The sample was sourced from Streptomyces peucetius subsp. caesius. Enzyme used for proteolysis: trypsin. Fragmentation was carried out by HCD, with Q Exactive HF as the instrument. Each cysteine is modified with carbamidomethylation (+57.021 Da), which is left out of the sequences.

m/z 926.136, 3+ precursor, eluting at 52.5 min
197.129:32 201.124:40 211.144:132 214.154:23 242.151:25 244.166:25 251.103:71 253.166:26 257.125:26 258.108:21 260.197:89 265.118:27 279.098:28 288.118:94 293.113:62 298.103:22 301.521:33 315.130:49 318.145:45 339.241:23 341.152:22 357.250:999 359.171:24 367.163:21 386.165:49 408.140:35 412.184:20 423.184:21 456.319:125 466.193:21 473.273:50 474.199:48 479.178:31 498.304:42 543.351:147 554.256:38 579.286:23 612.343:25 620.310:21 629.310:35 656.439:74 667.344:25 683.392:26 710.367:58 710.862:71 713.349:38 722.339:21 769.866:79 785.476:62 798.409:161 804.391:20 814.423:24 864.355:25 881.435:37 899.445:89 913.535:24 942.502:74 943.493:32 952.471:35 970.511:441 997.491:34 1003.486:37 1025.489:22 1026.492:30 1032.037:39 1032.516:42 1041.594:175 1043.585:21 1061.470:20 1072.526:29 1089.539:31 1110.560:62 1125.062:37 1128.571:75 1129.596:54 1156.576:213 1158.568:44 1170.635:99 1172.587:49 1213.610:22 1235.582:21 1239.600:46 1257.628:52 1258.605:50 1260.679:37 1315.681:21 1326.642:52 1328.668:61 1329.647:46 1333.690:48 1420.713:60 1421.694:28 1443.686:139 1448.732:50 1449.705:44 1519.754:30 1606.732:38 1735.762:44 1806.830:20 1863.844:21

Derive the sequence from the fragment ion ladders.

Taking the precursor at m/z 926.136 with its charge of 3+, we get a neutral mass of 2775.386 Da.

y series, reading in from the C-terminus, initial value water plus a proton (19.018):
y2 260.197: +241.179 = a gap that may be K + L/I (this step gives no order)
y3 357.250: +97.053 = P
y4 456.319: +99.069 = V
y5 543.351: +87.032 = S
y6 656.439: +113.088 = L/I
y7 785.476: +129.037 = E
y8 913.535: +128.059 = Q
y? 1041.594: +128.059 = a gap that may be Q, or A + G (this step gives no order)
y? 1170.635: +129.041 = E
y? 1333.690: +163.055 = Y
y? 1448.732: +115.042 = D
y? 1519.754: +71.022 = A
The last y ion falls 1256.64 short of MH+, which corresponds to a stretch that the mass alone does not identify

Reading the b ions from the N-terminus, with a proton (1.007) as the start:
b? 498.304: +497.297 = a stretch that the mass alone does not identify
b? 612.343: +114.039 = N
b? 683.392: +71.049 = A
b? 798.409: +115.017 = D
b? 899.445: +101.036 = T
b? 1156.576: +257.131 = a gap that may be A + W, or E + K, or R + T (this step gives no order)
b? 1257.628: +101.052 = T
b? 1328.668: +71.040 = A
b? 1443.686: +115.018 = D
b? 1606.732: +163.046 = Y
b? 1735.762: +129.030 = E

Putting the steps together: [gap 497.297]NADT[gap 257.131]TADYE[gap 128.059]QELSVP[gap 241.179]. This is not a full sequence. I and L are not distinguished.

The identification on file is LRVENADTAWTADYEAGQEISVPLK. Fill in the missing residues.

LRVE weighs 497.296, for the gap of 497.297.
AW weighs 257.116, for the gap of 257.131.
AG weighs 128.059, for the gap of 128.059.
LK weighs 241.179, for the gap of 241.179.
Total: 2775.372 Da calculated, 2775.386 Da from the precursor.

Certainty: 99%
Annotation:
  260.20 y2
  357.25 y3
  456.32 y4
  543.35 y5
  656.44 y6
  785.48 y7
  913.54 y8
  1041.59 y10
  1170.64 y11
  1333.69 y12
  667.34 y12^2
  1448.73 y13
  1519.75 y14
  498.30 b4
  612.34 b5
  683.39 b6
  798.41 b7
  899.45 b8
  970.51 b9
  1156.58 b10
  1257.63 b11
  629.31 b11^2
  1328.67 b12
  1443.69 b13
  722.34 b13^2
  1606.73 b14
  1735.76 b15
  1806.83 b16
  1863.84 b17
  339.24 y3-18
  1315.68 y12-18
  253.17 b2-17
  881.44 b8-18
  952.47 b9-18
  1239.60 b11-18
  620.31 b11-18^2
  713.35 b13-18^2
  942.50 a9
  197.13 internal VP
  201.12 internal IS
  211.14 internal PL
  251.10 internal DY-28
  257.13 internal AGQ
  258.11 internal QE
  265.12 internal YE-28
  279.10 internal DY
  288.12 internal ADT
  293.11 internal YE
  315.13 internal ENA
  359.17 internal TAW
  386.17 internal EAGQ
  408.14 internal DYE
  474.20 internal DTAW
  479.18 internal ADYE